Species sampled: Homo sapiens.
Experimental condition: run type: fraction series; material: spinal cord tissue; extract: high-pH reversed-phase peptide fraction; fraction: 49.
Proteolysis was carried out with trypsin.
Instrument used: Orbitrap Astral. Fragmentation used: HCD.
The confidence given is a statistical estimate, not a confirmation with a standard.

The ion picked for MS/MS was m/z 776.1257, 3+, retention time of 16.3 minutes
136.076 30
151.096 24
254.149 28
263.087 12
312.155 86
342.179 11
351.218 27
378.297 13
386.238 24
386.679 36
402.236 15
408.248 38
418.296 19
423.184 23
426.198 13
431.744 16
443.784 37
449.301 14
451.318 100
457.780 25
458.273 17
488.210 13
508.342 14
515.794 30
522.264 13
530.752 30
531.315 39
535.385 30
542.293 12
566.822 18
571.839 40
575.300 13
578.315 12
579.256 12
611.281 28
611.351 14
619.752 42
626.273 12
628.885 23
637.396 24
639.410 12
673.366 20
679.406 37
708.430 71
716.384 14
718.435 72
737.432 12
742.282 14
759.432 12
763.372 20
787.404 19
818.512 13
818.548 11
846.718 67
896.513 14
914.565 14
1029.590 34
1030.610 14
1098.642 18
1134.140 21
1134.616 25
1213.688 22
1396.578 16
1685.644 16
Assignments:
ion	m/z
y1 +K[TMTpro]	451.32
y2 +W	637.40
y3 +A	708.43
b1 +[TMTpro]-I	418.30
b4 +VSN	718.44
b6 +PV	914.57
b7 +D	1029.59
y13-H2O²⁺	896.51
int(PVD)	312.16
int(NPVD)	426.20
Imm-Y	136.08
Interpretation: [TMTpro]-IVSNPVDILTYVAWK[TMTpro], probability 99%
Modified residues: a TMTpro tag on the N-terminus and a TMTpro tag on K15
Precursor error: -1.8 ppm
Intensity explained: 30%
Backbone bonds with an ion: 7 of 14
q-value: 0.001
Precursor neutral mass: 2325.355 Da